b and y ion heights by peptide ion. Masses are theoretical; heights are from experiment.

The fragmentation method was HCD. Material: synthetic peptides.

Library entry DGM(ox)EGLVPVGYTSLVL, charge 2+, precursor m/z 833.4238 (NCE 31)
619.239[100] b6
948.540[70] y9
231.170[45] y2
506.155[30] b5
320.091[27] b3
971.450[21] b10
449.134[16] b4
1134.514[14] b11
914.429[11] b9
1322.593[9] b13
431.286[8] y4
132.102[8] y1

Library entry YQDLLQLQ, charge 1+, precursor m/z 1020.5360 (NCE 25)
761.383[100] b6
874.467[90] b7
633.324[81] b5
520.240[72] b4
407.156[50] b3
388.219[48] y3
501.303[28] y4
292.129[21] b2
260.160[19] y2
147.076[11] y1
729.414[7] y6
614.387[6] y5

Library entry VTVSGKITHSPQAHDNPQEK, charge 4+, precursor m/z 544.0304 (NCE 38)
201.123[100] b2
501.267[78] y4
615.310[62] y5
625.310[59] y17^3
1163.544[56] y10
730.337[54] y6
938.433[53] y8
633.322[44] b18^3
867.396[44] y7
582.276[44] y10^2
147.113[42] y1
625.792[38] y11^2
434.201[36] y7^2
744.845[35] y13^2
937.461[33] y17^2
801.387[29] y14^2
276.155[29] y2
1250.576[24] y11
694.321[21] y12^2
658.333[15] y18^3
577.292[12] y15^3
893.945[7] y16^2
469.720[6] y8^2
463.216[6] y12^3
1387.635[5] y12
404.214[4] y3

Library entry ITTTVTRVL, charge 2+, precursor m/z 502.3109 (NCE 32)
789.483[100] y7
688.435[47] y6
587.388[40] y5
890.531[38] y8
488.319[35] y4
215.139[25] b2
132.102[7] y1
387.271[5] y3
872.520[3] b8
773.452[2] b7
344.721[2] y6^2
231.170[1] y2
294.197[1] y5^2
436.764[1] b8^2
395.245[1] y7^2
417.234[1] b4
387.229[1] b7^2
445.769[1] y8^2
316.187[1] b3

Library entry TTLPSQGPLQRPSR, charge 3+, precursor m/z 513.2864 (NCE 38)
611.836[100] y11^2
563.310[37] y10^2
668.378[14] y12^2
519.794[12] y9^2
455.764[12] y8^2
203.103[11] b2
359.204[8] y3
175.119[4] y1
427.254[3] y7^2
910.522[2] y8
718.902[1] y13^2
853.500[1] y7
515.305[1] y4
1125.612[1] y10
643.363[1] y5
1038.580[1] y9
895.488[1] b9
262.151[1] y2
782.404[1] b8
756.448[1] y6

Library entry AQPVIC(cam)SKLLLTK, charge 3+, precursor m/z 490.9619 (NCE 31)
636.391[100] y11^2
200.103[34] b2
538.331[27] y9^2
1075.654[21] y9
962.570[16] y8
147.113[13] y1
248.160[12] y2
587.865[10] y10^2
802.540[9] y7
481.789[7] y8^2
361.245[5] y3
587.413[4] y5
1174.723[2] y10
612.363[1] b11^2

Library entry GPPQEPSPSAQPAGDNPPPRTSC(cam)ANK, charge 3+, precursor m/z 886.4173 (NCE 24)
1075.008[100] y21^2
509.235[69] b5
1252.085[39] y24^2
1076.501[34] b11
982.966[17] y19^2
155.081[15] b2
791.376[14] y15^2
380.193[13] b4
1139.530[13] y22^2
621.306[11] y11^2
1026.482[10] y20^2
1241.606[8] y11
1203.559[7] y23^2

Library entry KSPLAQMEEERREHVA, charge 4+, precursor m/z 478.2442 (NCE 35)
643.301[100] y10^2
742.849[47] y12^2
577.781[44] y9^2
707.331[41] y11^2
426.271[33] b4
313.187[17] b3
799.391[17] y13^2
497.308[14] b5
384.217[14] y6^2
513.260[13] y8^2
448.738[13] y7^2
565.614[8] y14^3
216.134[7] b2
157.097[6] b3^2
189.123[5] y2
326.182[4] y3
256.481[3] y6^3
429.203[2] y10^3
249.158[2] b5^2
574.618[2] b14^3
533.263[2] y13^3
611.326[1] y5
455.225[1] y4
767.427[1] y6
756.407[1] b7
385.523[1] y9^3

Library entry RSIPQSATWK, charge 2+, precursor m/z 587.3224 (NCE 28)
841.453[100] b8
333.192[55] y2
1027.532[48] b9
147.113[45] y1
740.405[40] b7
357.224[28] b3
817.420[26] y7
434.240[22] y3
582.336[19] b5
505.277[17] y4
669.368[14] b6
421.230[11] b8^2
592.309[11] y5
1017.536[5] y9
335.188[4] b6^2
244.140[3] b2
370.706[3] b7^2
291.672[2] b5^2
454.277[2] b4
930.504[2] y8
720.367[1] y6

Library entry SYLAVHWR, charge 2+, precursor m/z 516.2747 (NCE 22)
391.227[100] y6^2
668.363[84] y5
251.103[72] b2
781.447[62] y6
498.257[59] y3
597.326[46] y4
364.187[43] b3
435.224[30] b4
361.198[24] y2
472.759[16] y7^2
334.685[16] y5^2
671.351[13] b6
534.292[11] b5
175.119[8] y1
857.430[4] b7
299.166[4] y4^2

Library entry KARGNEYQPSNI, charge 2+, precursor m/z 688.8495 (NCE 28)
947.469[100] b8
430.230[85] y4
623.302[27] b11^2
474.238[18] b8^2
246.145[15] y2
566.281[15] b10^2
819.411[13] b7
522.765[9] b9^2
656.347[7] b6
333.177[6] y3
1131.554[4] b10
558.288[4] y5
200.139[2] b2
356.240[2] b3
527.305[2] b5
1248.597[1] y11
1245.597[1] b11
132.102[1] y1
721.352[1] y6
1177.560[1] y10